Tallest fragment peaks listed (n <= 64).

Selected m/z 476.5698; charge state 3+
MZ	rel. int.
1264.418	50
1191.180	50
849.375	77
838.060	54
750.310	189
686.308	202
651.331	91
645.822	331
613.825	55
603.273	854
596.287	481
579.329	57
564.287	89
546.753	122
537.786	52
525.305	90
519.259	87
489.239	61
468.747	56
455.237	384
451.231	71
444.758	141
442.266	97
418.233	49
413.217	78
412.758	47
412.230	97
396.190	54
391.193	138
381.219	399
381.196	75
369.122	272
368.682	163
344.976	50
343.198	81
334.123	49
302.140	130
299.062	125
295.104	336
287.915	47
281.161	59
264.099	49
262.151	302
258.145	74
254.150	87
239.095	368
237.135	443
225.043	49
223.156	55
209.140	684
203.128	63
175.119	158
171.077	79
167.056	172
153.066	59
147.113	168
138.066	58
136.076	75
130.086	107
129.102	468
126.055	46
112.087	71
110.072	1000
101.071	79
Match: HVVDKVM(ox)PDESR
Confidence: almost certain, 99%
Elemental formula: C59H98N18O21S; Calculated mass: 1426.6875 Da; Error: +0.1 ppm; Matched intensity: 59%; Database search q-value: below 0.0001; Organism: Drosophila melanogaster; Observed mass: 1426.688 Da; Residues whose order the peaks leave open: P8-D9
Fragment ions:
m/z 175.119: y1
m/z 262.151: y2
m/z 391.193: y3
m/z 603.273: y5
m/z 302.140: y5^2+
m/z 750.310: y6
m/z 849.375: y7
m/z 489.239: y8^2+
m/z 546.753: y9^2+
m/z 596.287: y10^2+
m/z 645.822: y11^2+
m/z 237.135: b2
m/z 451.231: b4
m/z 579.329: b5
m/z 413.217: b7^2+
m/z 519.259: b9^2+
m/z 686.308: y6-64
m/z 564.287: y10-64^2+
m/z 613.825: y11-64^2+
m/z 281.161: b5-18^2+
m/z 209.140: a2
m/z 455.237: precursor-64^3+
m/z 343.198: internal VDK
m/z 442.266: internal VVDK
m/z 110.072: immonium H
m/z 112.087: immonium R-17

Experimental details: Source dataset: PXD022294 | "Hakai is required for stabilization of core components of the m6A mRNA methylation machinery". The sample was obtained from Drosophila melanogaster. Experimental condition: strain: S2R+; material: cells; genotype: control knockdown (lacZ dsRNA). The protease here was trypsin. Fragmentation: HCD; instrument: Q Exactive Plus.